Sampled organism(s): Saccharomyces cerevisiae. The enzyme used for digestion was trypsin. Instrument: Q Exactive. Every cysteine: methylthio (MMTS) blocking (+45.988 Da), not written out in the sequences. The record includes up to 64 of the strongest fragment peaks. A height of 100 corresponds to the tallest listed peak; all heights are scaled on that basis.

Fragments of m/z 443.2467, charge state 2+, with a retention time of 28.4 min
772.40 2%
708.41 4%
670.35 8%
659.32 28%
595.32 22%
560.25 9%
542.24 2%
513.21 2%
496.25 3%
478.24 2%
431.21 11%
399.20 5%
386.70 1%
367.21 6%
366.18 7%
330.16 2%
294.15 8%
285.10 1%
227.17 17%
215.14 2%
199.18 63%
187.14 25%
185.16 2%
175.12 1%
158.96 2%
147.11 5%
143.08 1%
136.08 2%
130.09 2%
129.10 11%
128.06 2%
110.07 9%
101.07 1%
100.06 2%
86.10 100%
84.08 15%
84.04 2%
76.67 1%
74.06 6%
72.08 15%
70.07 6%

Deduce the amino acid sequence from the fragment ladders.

The precursor sits at m/z 443.2467 with charge 2+, so the neutral mass is 884.479 Da.

The y-ion series, read from the C-terminus, with a start of 19.018 (water plus a proton):
y1 147.11: +128.09 = K
y2 294.15: +147.04 = M(+15.99)
y3 431.21: +137.06 = H
y4 560.25: +129.04 = E
y5 659.32: +99.07 = V
y6 772.40: +113.08 = L/I
End of the y ladder to MH+: 113.09 = L/I

The peptide matched here is LIVEHM[Oxidation]K; its mass is calculated as 884.479 Da. Caveat: nothing in these steps tells L from I.

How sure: 99%
Annotation:
y1 147.11
y2 294.15
y3 431.21
y4 560.25
y5 659.32
y5++ 330.16
y6 772.40
y6++ 386.70
b2 227.17
y1-H2O 129.10
y1-NH3 130.09
y3-CH4SO 367.21
y4-CH4SO 496.25
y4-H2O 542.24
y5-CH4SO 595.32
a2 199.18
int HM[Oxidation] 285.10
int VEH 366.18
int VEHM[Oxidation] 513.21
imm. V 72.08
imm. E-H2O 84.04
imm. K-NH3 84.08
imm. L/I 86.10
imm. H 110.07